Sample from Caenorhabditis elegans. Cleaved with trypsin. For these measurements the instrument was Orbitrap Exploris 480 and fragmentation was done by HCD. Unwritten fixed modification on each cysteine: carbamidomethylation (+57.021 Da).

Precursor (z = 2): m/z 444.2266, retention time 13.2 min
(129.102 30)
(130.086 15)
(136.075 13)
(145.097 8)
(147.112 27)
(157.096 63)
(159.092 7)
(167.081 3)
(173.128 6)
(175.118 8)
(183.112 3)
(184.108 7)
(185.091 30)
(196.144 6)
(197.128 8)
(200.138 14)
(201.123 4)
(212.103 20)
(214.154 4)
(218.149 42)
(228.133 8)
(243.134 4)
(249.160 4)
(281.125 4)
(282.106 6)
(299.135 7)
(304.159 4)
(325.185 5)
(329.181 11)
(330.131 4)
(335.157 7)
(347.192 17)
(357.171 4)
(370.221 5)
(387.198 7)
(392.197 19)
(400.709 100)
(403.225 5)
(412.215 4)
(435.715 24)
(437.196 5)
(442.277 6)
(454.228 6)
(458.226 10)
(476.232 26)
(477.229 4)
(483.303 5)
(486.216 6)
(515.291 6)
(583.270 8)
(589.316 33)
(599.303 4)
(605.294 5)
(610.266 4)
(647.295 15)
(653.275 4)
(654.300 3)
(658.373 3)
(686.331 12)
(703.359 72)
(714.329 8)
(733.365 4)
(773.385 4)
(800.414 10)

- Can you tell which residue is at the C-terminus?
  Lysine [K].

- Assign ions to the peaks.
  y1-H2O at 129.102 | y1-NH3 at 130.086 | y1 at 147.112 | a2 at 157.096 | b2-H2O at 167.081 | int. PN-CO at 184.108 | b2 at 185.091 | y2-H2O at 200.138 | y2-NH3 at 201.123 | int. PN at 212.103 | y2 at 218.149 | int. NL at 228.133 | int. LE at 243.134 | b3-H2O at 281.125 | b3-NH3 at 282.106 | b3 at 299.135 | int. PNL at 325.185 | y3-H2O at 329.181 | int. EEA at 330.131 | y3 at 347.192 | y7-NH3++ at 392.197 | y7++ at 400.709 | b4 at 412.215 | precursor-NH3++ at 435.715 | int. PNLE at 454.228 | y4-H2O at 458.226 | y4 at 476.232 | int. NLEE at 486.216 | int. PNLEE at 583.270 | y5 at 589.316 | b6-NH3 at 653.275 | y6-NH3 at 686.331 | y6 at 703.359 | y7 at 800.414

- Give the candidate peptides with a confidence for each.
  1. SPNLEEAK: 0.99

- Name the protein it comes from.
  Proteasome subunit alpha type-4 (pas-3, Q9N599), residues 181 to 188.

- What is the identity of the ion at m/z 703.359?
  The m/z 703.359 peak is y6, meaning the last 6 residues (NLEEAK), charge 1+.

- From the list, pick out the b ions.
  b2, b3 and b4.